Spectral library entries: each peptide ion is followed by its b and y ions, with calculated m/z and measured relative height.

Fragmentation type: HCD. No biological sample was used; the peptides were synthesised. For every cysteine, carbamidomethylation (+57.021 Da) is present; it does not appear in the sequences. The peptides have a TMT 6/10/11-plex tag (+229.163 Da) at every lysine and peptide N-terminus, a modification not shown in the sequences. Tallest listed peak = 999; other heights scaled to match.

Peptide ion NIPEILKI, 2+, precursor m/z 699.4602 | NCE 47
344.213:999 "b1"
457.297:190 "b2"
489.360:130 "y2"
602.444:70 "y3"
683.393:80 "b4"
715.528:20 "y4"
796.477:20 "b5"
941.623:40 "y6"

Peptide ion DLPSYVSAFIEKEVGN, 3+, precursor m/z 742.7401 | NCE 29
133.061:200 "y1"
190.082:327 "y2"
289.151:145 "y3"
418.193:91 "y4"
458.281:109 "b2"
642.366:309 "b4"
661.861:182 "y10(2+)"
775.451:381 "y5"
805.429:890 "b5"
904.498:926 "b6"
905.014:745 "b12(2+)"
969.535:999 "b13(2+)"
991.530:236 "b7"
1017.578:291 "y7"
1019.069:145 "b14(2+)"
1062.567:563 "b8"
1164.646:200 "y8"
1209.635:272 "b9"

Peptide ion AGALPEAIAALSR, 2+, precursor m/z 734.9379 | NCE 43
175.119:410 "y1"
262.151:100 "y2"
301.207:260 "b1"
358.229:370 "b2"
375.235:70 "y3"
429.266:999 "b3"
446.272:90 "y4"
464.267:20 "y9(2+)"
517.309:100 "y5"
542.350:829 "b4"
630.393:50 "y6"
639.403:10 "b5"
701.430:230 "y7"
768.445:260 "b6"
830.473:30 "y8"
839.482:400 "b7"
927.526:380 "y9"
952.567:60 "b8"
1023.604:70 "b9"
1040.610:80 "y10"
1094.641:40 "b10"
1111.647:30 "y11"
1168.668:130 "y12"

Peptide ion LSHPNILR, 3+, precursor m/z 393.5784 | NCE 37
175.119:430 "y1"
284.176:30 "b3(2+)"
288.203:180 "y2"
306.695:110 "y5(2+)"
343.254:579 "b1"
375.224:10 "y6(2+)"
389.724:70 "b5(2+)"
401.287:290 "y3"
430.286:999 "b2"
515.330:829 "y4"
567.345:210 "b3"
612.383:480 "y5"
836.474:20 "y7"

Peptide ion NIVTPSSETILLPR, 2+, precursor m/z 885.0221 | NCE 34
175.119:70 "y1"
272.172:280 "y2"
344.213:949 "b1"
385.256:90 "y3"
457.297:999 "b2"
498.340:80 "y4"
556.366:909 "b3"
556.819:10 "y10(2+)"
611.424:40 "y5"
657.413:819 "b4"
712.472:150 "y6"
841.514:90 "y7"
928.546:60 "y8"
1015.578:40 "y9"
1057.573:70 "b8"
1112.631:629 "y10"
1158.620:80 "b9"
1213.679:370 "y11"
1271.704:60 "b10"
1312.747:360 "y12"
1384.788:60 "b11"
1425.831:120 "y13"
1497.873:40 "b12"

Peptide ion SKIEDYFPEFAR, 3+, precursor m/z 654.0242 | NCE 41
175.119:330 "y1"
246.156:40 "y2"
310.164:20 "y5(2+)"
317.202:50 "b1"
337.734:80 "b2(2+)"
393.224:210 "y3"
394.276:50 "b3(2+)"
458.797:90 "b4(2+)"
516.310:999 "b5(2+)"
522.267:40 "y4"
597.842:380 "b6(2+)"
619.320:250 "y5"
671.376:270 "b7(2+)"
674.460:20 "b2"
719.903:30 "b8(2+)"
766.388:80 "y6"
784.424:90 "b9(2+)"
787.544:10 "b3"
822.435:20 "y11(2+)"
893.477:40 "b11(2+)"
929.452:370 "y7"
1031.614:80 "b5"
1044.479:90 "y8"
1173.521:80 "y9"
1194.677:40 "b6"
1286.605:50 "y10"
1341.745:20 "b7"

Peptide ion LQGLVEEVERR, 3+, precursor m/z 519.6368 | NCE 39
166.114:999 "y2(2+)"
175.119:589 "y1"
280.169:340 "y4(2+)"
331.220:120 "y2"
343.254:170 "b1"
344.690:410 "y5(2+)"
409.212:90 "y6(2+)"
458.746:80 "y7(2+)"
460.263:70 "y3"
471.313:170 "b2"
515.288:30 "y8(2+)"
528.334:979 "b3"
543.799:90 "y9(2+)"
559.331:90 "y4"
607.828:160 "y10(2+)"
641.418:849 "b4"
688.374:90 "y5"
691.896:200 "b10(2+)"
740.487:270 "b5"
817.416:90 "y6"
869.529:140 "b6"
916.485:20 "y7"
998.572:100 "b7"
1086.590:20 "y9"
1097.640:20 "b8"
1226.683:60 "b9"

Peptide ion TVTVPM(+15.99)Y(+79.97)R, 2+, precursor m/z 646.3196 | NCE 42
175.119:529 "y1"
331.218:599 "b1"
418.149:250 "y2"
430.286:450 "b2"
531.334:999 "b3"
630.402:739 "b4"
662.237:40 "y4"
727.455:20 "b5"
761.305:10 "y5"
862.353:10 "y6"

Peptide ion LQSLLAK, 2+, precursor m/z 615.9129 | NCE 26
343.254:999 "b1"
376.276:609 "y1"
447.313:669 "y2"
471.313:529 "b2"
558.345:220 "b3"
560.397:619 "y3"
671.429:579 "b4"
673.481:270 "y4"
760.513:609 "y5"
784.513:569 "b5"
855.550:370 "b6"
888.572:759 "y6"